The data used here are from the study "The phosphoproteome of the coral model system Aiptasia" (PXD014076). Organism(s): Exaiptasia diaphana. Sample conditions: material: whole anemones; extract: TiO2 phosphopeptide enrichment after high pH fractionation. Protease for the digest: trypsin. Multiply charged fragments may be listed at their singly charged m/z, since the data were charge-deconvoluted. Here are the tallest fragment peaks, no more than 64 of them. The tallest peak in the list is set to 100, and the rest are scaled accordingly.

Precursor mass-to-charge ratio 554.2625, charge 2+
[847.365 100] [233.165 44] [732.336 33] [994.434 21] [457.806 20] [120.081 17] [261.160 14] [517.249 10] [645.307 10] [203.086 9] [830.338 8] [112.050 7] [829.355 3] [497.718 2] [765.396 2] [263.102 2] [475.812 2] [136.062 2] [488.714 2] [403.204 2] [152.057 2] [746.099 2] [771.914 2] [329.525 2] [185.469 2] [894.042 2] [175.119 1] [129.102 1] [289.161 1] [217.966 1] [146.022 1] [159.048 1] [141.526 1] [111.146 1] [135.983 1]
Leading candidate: LFDSQNNNR (high)
Mods: none | Chemical formula: C45H70N16O17 | Theoretical neutral mass: 1106.5105 Da | Explained intensity: 82% | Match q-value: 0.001 | Neutral mass: 1106.510 Da | Stretches of unproven order: none
Peak identities: imm(F) = 120.081 | y(1) = 175.119 | a(2) = 233.165 | b(2) = 261.160 | int. FD = 263.102 | y(2) = 289.161 | y(3) = 403.204 | y(8)-H2O 2+ = 488.714 | y(8) 2+ = 497.718 | y(4) = 517.249 | y(5) = 645.307 | y(6) = 732.336 | y(7)-H2O = 829.355 | y(7)-NH3 = 830.338 | y(7) = 847.365 | y(8) = 994.434